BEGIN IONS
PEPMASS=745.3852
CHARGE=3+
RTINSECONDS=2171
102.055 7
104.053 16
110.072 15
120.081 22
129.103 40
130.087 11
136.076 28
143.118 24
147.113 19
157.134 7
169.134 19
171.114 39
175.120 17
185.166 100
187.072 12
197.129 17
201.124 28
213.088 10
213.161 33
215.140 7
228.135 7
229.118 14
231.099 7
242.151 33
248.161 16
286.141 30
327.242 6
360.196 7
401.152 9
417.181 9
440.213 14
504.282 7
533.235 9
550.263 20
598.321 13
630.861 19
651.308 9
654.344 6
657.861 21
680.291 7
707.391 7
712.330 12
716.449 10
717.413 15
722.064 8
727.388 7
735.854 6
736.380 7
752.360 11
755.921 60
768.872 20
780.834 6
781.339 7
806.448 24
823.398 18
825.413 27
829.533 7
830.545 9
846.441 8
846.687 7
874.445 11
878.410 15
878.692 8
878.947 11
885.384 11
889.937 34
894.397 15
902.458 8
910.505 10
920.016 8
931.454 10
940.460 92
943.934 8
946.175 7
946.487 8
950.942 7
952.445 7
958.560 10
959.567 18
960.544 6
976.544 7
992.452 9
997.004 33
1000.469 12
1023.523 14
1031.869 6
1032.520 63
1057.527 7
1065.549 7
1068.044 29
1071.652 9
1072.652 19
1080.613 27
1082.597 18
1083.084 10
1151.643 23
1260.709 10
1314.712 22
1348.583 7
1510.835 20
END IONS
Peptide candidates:
- VAALTEILERDAEATTPYDR (99%)
Formula: C96H156N26O35 | Calculated mass: 2233.1226 Da | Mass error: +5.0 ppm | Bond coverage: 14 of 19 | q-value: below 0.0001 | Protein: YcaO domain-containing protein (DVU_1223, Q72CR0) | Protein positions: 233-252 | Precursor neutral mass: 2233.134 Da | Order not shown by the fragments: E9-A12, P17-D19
Fragment assignments: 102.06 imm E; 136.08 imm Y; 143.12 a2; 171.11 b2; 175.12 y1; 242.15 b3; 533.24 y4-NH3; 550.26 y4; 651.31 y5; 712.33 y12 2+; 752.36 y6; 768.87 y13 2+; 823.40 y7; 825.41 y14 2+; 889.94 y15 2+; 931.45 y16-H2O 2+; 940.46 y16 2+; 952.45 y8; 997.00 y17 2+; 1023.52 y18-H2O 2+; 1032.52 y18 2+; 1068.04 y19 2+
Further peaks fit a co-eluting peptide: IVEGMTEQFMKEHPDINITPVYAGIYRETLTK/5 at m/z 745.59, with 147.11 y1; 213.16 b2; 248.16 y2; 910.51 y7; 1080.61 y9; 1151.64 y10; 1314.71 y11; 1510.84 y13

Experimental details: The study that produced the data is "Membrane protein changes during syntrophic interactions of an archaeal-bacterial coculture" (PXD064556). The study's record names Nitratidesulfovibrio vulgaris str. Hildenborough and Methanococcus maripaludis S2. Conditions of this sample: material: whole cells; medium: CCMA medium, anaerobic, 37 °C; time: stationary phase. Enzyme: trypsin. Tandem mass spectra were obtained on Orbitrap Exploris 480 by means of HCD fragmentation.